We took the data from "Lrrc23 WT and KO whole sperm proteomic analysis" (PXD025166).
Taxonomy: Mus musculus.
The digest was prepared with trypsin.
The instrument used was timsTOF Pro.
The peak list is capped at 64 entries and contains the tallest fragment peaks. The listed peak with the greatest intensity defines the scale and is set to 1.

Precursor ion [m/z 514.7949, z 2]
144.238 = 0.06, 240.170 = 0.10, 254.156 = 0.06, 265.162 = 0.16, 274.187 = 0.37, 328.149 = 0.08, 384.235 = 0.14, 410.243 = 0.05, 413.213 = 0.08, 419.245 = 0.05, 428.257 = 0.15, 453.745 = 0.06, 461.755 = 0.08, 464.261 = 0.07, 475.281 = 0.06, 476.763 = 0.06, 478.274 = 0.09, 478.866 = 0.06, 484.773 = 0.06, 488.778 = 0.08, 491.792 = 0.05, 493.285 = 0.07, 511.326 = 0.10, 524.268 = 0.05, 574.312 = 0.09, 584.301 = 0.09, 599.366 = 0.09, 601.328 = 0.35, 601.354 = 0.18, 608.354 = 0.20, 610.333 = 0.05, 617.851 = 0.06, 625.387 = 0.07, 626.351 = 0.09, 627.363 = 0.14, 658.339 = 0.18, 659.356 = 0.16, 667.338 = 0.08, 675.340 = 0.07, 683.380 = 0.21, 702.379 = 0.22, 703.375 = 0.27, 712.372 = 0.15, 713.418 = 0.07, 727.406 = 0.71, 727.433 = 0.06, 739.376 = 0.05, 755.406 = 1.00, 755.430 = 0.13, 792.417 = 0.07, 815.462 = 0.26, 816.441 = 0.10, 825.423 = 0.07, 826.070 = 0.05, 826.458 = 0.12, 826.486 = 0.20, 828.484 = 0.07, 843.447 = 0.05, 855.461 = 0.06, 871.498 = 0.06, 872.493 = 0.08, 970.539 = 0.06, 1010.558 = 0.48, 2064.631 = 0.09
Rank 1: [+57.0215]-RLTPTEVR (favoured)
Observed mass: 1027.575 Da
Identified fragments:
ion	m/z
b(4)-H2O++	254.156
y(2)+	274.187
int PTE	328.149
b(3)+	428.257
y(5)-NH3+	584.301
y(5)+	601.328
b(5)-H2O+	608.354
b(5)+	626.351
y(6)+	702.379
a(6)+	727.406
b(6)+	755.406
y(7)+	815.462